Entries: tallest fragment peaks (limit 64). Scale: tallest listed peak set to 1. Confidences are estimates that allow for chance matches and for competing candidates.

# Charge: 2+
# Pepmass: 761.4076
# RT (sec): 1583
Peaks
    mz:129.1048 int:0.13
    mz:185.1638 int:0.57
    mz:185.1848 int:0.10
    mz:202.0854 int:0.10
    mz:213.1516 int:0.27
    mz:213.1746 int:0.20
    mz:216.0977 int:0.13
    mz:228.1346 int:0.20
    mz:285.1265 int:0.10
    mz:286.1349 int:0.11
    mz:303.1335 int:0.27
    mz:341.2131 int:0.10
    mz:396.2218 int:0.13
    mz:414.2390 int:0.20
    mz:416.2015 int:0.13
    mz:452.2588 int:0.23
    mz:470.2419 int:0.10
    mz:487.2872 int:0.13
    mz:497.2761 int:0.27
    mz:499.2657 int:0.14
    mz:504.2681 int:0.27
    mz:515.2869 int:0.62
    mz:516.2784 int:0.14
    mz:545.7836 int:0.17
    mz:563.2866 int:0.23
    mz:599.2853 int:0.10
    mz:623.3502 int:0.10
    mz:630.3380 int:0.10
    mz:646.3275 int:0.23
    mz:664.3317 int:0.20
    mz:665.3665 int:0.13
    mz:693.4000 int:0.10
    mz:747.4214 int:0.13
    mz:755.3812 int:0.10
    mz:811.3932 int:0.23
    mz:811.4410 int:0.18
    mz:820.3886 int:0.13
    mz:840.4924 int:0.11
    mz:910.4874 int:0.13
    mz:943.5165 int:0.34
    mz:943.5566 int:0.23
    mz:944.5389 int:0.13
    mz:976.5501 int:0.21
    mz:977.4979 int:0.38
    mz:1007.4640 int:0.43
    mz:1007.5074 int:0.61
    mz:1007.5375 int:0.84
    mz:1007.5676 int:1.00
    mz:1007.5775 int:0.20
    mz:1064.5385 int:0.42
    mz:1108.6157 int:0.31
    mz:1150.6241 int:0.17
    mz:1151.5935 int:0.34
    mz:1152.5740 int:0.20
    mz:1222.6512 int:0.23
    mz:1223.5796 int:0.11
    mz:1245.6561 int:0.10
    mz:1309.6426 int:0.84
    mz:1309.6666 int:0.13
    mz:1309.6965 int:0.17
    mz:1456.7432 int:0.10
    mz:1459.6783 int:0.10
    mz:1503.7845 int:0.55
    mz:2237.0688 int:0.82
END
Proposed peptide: LVSNTPVFTAM(+15.99)LGR
Est. probability: 90%
PTMs: oxidation on M11; Precursor error: -1.0 ppm; Share of listed intensity explained: 29%; Bond coverage: 6 of 13; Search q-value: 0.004
Fragment ions: y5 563.2866, y6 664.3317, y8 910.4874, y9 1007.5375, y9 2+ 504.2681, y12 1309.6666, b4 414.2390, b5 515.2869, y6-H2O 646.3275, y7-CH4SO 747.4214, y10-H2O 2+ 545.7836, b4-H2O 396.2218, b5-H2O 497.2761, b7-H2O 693.4000, a2 185.1638, a5 487.2872, internal-SNT 303.1335

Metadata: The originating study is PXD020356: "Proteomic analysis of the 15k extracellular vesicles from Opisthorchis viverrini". The sample comes from Opisthorchis viverrini. Proteins were subjected to digestion with trypsin. Instrument for these spectra: TripleTOF 6600.